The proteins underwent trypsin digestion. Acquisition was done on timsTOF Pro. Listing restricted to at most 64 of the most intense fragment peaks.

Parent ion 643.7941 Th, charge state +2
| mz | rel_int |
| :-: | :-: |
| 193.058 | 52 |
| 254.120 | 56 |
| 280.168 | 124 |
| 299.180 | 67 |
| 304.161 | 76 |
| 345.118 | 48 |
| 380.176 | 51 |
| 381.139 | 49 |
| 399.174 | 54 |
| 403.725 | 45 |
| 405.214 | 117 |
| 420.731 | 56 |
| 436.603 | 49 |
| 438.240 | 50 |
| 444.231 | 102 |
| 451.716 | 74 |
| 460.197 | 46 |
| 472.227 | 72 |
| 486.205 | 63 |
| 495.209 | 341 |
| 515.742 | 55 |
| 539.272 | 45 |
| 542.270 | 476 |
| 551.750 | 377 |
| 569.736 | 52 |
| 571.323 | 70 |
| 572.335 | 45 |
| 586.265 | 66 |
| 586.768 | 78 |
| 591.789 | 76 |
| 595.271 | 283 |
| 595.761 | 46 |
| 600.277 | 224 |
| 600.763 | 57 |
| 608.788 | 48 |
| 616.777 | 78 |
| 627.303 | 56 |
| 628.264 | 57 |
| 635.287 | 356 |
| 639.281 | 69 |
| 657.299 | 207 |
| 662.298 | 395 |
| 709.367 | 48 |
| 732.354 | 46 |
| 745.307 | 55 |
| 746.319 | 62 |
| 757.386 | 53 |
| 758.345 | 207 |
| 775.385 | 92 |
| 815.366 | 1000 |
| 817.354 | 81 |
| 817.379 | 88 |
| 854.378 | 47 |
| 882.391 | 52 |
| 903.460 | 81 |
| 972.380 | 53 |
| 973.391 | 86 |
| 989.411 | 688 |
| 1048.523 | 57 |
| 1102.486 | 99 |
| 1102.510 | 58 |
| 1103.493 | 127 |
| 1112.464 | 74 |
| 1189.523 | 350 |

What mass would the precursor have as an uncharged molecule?
By the relation M = (m/z − 1.00728) × 2, M is 1285.574 Da.

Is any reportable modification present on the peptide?
Yes, this peptide carries propionamide on C4.

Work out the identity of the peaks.
y2 at 304.161; y3 at 405.214; y4 at 542.270; y5 at 657.299; y6 at 758.345; y7 at 815.366; y8 at 989.411; y8++ at 495.209; y9 at 1102.486; y9++ at 551.750; y10 at 1189.523; y10++ at 595.271; b4 at 472.227; b7 at 745.307; b8 at 882.391; b10 at 1112.464; y5-H2O at 639.281; y7-H2O++ at 399.174; y8-NH3 at 972.380; y8-H2O++ at 486.205; y10-H2O++ at 586.265; b3-H2O at 280.168; a4 at 444.231; a8 at 854.378; precursor-NH3++ at 635.287; y10-H2O++ isotope at 586.768; y9 isotope at 1103.493

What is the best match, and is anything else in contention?
PSLC[Propionamide]GTDHTER
Confidence: firm

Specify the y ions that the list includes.
y2, y3, y4, y5, y6, y7, y8, y9 and y10.